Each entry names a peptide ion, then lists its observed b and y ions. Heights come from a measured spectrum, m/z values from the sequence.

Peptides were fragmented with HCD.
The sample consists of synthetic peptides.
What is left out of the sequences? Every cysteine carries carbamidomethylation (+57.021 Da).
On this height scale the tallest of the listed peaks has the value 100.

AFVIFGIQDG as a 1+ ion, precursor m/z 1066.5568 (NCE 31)
219.1128 31 b2
318.1812 100 b3
319.1248 20 y3
431.2653 26 b4
432.2089 3 y4
578.3337 4 b5
635.3552 26 b6
636.2988 10 y6
748.4392 3 b7
749.3828 3 y7

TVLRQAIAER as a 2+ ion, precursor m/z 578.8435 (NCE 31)
175.1190 100 y1
201.1234 38 b2
335.2057 8 b6(2+)
375.1987 16 y3
470.3085 7 b4
478.7854 14 y8(2+)
488.2827 6 y4
559.3198 11 y5
669.4042 14 b6
687.3784 33 y6
782.4883 30 b7
853.5254 24 b8
982.5680 77 b9

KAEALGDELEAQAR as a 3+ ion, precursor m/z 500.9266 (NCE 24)
175.1190 5 y1
187.6110 1 y3(2+)
223.1295 4 y4(2+)
246.1561 12 y2
287.6508 2 y5(2+)
329.1819 3 b3
343.1794 2 b7(2+)
344.1928 11 y6(2+)
374.2146 22 y3
400.2191 6 b4
407.7007 8 b8(2+)
445.2518 82 y4
464.2427 3 b9(2+)
513.3031 17 b5
528.7640 4 b10(2+)
564.2826 1 b11(2+)
570.3246 6 b6
574.2944 100 y5
685.3515 21 b7
687.3784 17 y6
814.3941 80 b8
816.4210 5 y7
927.4782 20 b9
1056.5208 5 b10

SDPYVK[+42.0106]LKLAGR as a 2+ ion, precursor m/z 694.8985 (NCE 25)
203.0663 1 b2
232.1404 2 y2
300.1190 1 b3
303.1775 3 y3
416.2616 5 y4
463.1823 2 b4
463.8109 2 y8(2+)
544.3566 4 y5
562.2507 3 b5
593.8690 100 y10(2+)
651.3824 2 y11(2+)
657.4406 5 y6
732.3563 3 b6
827.5461 8 y7
845.4404 3 b7
926.6146 4 y8
1086.6194 2 b9
1186.7307 2 y10

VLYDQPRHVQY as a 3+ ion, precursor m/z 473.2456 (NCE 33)
182.0812 100 y1
213.1598 28 b2
310.1397 24 y2
409.2082 9 y3
464.2434 10 y7(2+)
505.2643 14 b8(2+)
521.7569 26 y8(2+)
546.2671 7 y4
603.2885 61 y9(2+)
659.8306 26 y10(2+)
702.3682 10 y5
799.4210 91 y6
927.4796 19 y7
1009.5214 18 b8
1042.5065 37 y8
1205.5698 5 y9